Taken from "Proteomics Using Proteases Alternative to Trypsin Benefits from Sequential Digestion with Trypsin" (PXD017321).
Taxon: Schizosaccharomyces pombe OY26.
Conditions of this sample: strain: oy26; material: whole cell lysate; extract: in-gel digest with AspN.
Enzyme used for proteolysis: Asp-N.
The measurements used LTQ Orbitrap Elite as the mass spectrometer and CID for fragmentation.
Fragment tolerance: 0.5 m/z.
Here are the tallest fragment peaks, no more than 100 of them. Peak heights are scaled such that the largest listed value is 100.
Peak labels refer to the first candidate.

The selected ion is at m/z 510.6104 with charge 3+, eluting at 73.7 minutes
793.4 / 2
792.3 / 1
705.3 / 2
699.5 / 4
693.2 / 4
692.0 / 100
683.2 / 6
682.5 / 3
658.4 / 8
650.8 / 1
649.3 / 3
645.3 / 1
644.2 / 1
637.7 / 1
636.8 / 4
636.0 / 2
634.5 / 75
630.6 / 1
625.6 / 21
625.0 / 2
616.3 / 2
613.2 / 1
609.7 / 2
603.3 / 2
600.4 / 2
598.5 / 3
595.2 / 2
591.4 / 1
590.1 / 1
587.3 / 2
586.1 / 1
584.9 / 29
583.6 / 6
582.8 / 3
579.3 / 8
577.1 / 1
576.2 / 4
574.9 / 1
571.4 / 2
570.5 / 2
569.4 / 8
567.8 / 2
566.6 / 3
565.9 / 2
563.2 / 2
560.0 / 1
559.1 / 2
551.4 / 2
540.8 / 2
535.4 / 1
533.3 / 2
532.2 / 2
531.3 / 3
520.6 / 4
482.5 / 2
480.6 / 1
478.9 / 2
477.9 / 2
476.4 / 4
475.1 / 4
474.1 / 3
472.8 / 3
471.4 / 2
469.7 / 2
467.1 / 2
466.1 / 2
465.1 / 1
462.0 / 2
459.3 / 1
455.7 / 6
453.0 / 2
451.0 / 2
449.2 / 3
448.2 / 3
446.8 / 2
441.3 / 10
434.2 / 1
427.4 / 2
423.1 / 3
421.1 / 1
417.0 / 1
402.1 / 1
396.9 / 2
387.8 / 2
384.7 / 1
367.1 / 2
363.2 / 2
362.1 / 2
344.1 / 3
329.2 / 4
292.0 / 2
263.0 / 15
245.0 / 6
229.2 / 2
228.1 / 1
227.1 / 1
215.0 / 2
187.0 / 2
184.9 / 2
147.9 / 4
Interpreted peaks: y1+ = 147.9; y2+ = 263.0; y6+ = 649.3; b5+ = 569.4; b8++ = 441.3; b11++ = 584.9; b12++ = 634.5; b13++ = 692.0; b12-H2O++ = 625.6; b5+ iso1 = 570.5
Proposed sequence: DRIALKLAGTEVDE
Match probability: 0.99
Mods: none
Elemental formula: C65H112N18O24
Intensity explained: 55%
Backbone bonds with an ion: 5 of 13
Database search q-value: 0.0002
Protein match: C-1-tetrahydrofolate synthase, cytoplasmic (SPBC839.16, Q8WZJ7)
Organism: Schizosaccharomyces pombe
Observed mass: 1528.809 Da
Order taken from the database: D1-L5, K6-A8, G9-E11